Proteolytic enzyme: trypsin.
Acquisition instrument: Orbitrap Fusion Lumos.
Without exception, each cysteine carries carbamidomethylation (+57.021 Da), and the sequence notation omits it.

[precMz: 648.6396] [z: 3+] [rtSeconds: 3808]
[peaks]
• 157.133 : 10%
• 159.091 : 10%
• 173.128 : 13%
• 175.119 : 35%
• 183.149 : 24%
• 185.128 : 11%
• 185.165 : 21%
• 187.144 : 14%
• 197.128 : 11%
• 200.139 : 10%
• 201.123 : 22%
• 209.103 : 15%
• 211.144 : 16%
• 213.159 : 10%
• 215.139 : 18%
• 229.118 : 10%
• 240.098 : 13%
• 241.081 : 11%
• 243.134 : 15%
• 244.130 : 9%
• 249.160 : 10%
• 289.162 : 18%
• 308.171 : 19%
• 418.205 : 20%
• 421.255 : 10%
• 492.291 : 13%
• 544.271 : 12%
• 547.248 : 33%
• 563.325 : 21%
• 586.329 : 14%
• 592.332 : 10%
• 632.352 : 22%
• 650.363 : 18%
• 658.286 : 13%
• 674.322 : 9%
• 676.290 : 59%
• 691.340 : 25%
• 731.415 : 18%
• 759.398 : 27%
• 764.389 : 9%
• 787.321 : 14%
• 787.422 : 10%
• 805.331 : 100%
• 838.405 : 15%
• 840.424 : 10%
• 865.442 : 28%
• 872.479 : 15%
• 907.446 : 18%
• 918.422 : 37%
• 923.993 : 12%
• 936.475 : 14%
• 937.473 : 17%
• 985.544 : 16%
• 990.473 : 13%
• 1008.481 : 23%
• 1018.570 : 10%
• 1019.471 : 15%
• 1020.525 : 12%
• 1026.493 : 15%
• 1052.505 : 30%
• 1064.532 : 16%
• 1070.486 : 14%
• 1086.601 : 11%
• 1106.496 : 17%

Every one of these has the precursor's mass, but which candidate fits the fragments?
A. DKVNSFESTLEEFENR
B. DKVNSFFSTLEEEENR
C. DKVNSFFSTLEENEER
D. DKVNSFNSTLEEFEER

The answer is DKVNSFFSTLEEEENR, option B.

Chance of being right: 0.99
Fragment ions: y6 (805.331) | y5 (676.290) | y7 (918.422) | y1 (175.119) | y4 (547.248) | b6 (691.340) | b9-18 (1008.481) | y3 (418.205) | y2 (289.162) | TL internal (215.139) | y9 (1106.496) | LE internal (243.134) | b9 (1026.493) | y8 (1019.471) | b7 (838.405) | y6-18 (787.321) | TL-28 internal (187.144) | b5 (544.271) | TL-18 internal (197.128) | b2 (244.130)